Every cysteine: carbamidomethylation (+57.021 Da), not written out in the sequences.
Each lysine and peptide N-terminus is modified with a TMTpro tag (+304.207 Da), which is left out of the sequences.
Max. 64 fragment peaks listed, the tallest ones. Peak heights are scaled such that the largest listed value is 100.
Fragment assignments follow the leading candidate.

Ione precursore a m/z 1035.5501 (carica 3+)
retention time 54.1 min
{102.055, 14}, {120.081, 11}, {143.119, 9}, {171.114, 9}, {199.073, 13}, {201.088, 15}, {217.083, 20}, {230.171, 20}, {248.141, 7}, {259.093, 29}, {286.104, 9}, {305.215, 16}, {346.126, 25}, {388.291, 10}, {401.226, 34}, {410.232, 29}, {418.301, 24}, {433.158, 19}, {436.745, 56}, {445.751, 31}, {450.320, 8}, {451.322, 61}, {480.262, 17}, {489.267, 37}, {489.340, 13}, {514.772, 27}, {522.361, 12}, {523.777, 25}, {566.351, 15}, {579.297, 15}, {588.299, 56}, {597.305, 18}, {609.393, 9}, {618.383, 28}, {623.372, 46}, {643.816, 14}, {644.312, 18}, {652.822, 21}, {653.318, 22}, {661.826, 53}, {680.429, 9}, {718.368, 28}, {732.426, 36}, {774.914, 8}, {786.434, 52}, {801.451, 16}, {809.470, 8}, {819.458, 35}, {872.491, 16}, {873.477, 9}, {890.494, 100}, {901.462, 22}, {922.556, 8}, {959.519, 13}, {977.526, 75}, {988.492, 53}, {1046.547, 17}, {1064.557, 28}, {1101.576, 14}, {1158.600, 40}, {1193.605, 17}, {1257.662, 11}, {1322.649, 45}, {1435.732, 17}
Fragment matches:
ion	m/z
imm E	102.055
int(VA-CO)	143.119
int(VA)	171.114
int(SE-H2O)	199.073
int(AE)	201.088
int(SE)	217.083
int(EE)	259.093
intact tag	305.215
int(SEE)	346.126
b1	418.301
int(SSEE)	433.158
y1	451.322
b2	489.340
y2	566.351
b3	618.383
y3	623.372
b4	732.426
y4	786.434
b5-H2O	801.451
b5	819.458
b6-H2O	872.491
b6-NH3	873.477
b6	890.494
y5	901.462
b7-H2O	959.519
b7	977.526
y6	988.492
b8-H2O	1046.547
b8	1064.557
y7	1101.576
y8	1158.600
b9	1193.605
y9	1257.662
b10	1322.649
b11	1435.732
Possible peptides:
#1 LAENSASSEELLVAEVGISDYGDK: 0.99
PTMs: only the fixed ones
Monoisotopic mass: 3103.6058 Da
Intensity explained: 61%
Bond coverage: 20 of 23
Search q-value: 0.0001
Species: Mus musculus
Precursor neutral mass: 3103.628 Da

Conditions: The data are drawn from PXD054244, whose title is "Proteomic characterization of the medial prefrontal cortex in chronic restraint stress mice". The sample originates from Mus musculus. Recorded for this sample: material: medial prefrontal cortex. Digest: trypsin. Instrument: Orbitrap Fusion Lumos.